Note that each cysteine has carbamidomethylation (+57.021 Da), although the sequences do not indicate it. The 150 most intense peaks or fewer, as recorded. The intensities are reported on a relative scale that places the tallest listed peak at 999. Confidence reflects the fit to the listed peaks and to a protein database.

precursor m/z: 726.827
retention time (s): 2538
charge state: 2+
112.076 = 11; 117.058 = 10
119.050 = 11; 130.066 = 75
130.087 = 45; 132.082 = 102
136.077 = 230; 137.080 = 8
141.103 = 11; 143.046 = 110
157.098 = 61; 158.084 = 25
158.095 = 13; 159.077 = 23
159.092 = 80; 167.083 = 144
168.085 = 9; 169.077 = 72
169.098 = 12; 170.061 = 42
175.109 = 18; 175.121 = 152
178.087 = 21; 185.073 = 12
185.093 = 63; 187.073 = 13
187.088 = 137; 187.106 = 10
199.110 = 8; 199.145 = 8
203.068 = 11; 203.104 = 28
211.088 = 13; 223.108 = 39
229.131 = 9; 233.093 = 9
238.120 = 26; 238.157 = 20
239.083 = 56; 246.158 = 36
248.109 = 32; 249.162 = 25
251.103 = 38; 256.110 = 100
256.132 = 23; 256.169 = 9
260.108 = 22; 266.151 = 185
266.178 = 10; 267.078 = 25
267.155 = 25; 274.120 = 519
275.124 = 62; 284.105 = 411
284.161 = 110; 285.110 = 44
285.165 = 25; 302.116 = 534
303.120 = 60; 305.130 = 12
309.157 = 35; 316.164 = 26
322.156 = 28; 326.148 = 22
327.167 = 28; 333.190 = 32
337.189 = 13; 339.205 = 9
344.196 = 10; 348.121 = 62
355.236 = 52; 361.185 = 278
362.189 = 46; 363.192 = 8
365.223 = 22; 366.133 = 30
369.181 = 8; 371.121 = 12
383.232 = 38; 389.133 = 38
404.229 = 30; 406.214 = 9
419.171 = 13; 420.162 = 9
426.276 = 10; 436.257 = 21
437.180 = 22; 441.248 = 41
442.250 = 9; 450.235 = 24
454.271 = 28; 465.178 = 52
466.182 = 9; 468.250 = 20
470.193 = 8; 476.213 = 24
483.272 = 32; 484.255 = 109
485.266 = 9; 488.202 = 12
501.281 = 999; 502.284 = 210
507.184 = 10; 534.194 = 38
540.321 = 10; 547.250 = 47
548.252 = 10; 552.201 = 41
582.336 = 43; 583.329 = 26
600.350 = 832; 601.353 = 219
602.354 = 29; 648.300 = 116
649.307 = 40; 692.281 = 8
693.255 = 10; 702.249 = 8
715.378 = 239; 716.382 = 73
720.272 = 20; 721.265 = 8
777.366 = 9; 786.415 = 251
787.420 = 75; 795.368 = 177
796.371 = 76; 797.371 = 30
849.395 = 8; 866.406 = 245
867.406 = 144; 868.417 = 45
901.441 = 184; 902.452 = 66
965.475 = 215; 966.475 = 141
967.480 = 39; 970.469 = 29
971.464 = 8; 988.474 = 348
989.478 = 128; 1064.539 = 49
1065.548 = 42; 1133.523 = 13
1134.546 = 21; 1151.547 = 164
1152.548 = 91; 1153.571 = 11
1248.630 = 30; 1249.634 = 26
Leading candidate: N(+0.98)WYSDADVPASAR, probability 0.99
Modifications: deamidation on N1
Calculated mass: 1451.6317 Da
Neutral mass: 1451.639 Da
Matched peaks:
136.08: Imm-Y
137.08: Imm-Y+i
141.10: int. PA-CO
158.10: y_1-NH3
159.08: int. AS
159.09: Imm-W
169.10: int. PA
175.12: y_1
187.07: int. DA
203.07: int. SD
223.11: int. YS-CO
229.13: y_2-NH3
233.09: int. YS-H2O
238.12: int. PAS-H2O
246.16: y_2
251.10: int. YS
256.13: int. PAS
274.12: a_2
275.12: a_2+i
284.11: b_2-H2O
285.11: b_2-H2O+i
302.12: b_2
303.12: b_2+i
316.16: y_3-NH3
327.17: int. PASA
333.19: y_3
348.12: int. YSD-H2O
366.13: int. YSD
389.13: int. SDAD
404.23: y_4
437.18: a_3
465.18: b_3
466.18: b_3+i
483.27: y_5-H2O
484.26: y_5-NH3
501.28: y_5
502.28: y_5+i
582.34: y_6-H2O
583.33: y_6-NH3
600.35: y_6
601.35: y_6+i
602.35: y_6+2i
715.38: y_7
716.38: y_7+i
720.27: b_6-H2O
786.42: y_8
787.42: y_8+i
901.44: y_9
902.45: y_9+i
970.47: y_10-H2O
971.46: y_10-H2O+i
988.47: y_10
989.48: y_10+i
1133.52: y_11-H2O
1151.55: y_11
1152.55: y_11+i

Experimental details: The origin of the sample is Homo sapiens. Proteins were proteolysed with trypsin. Fragment ions were generated by HCD.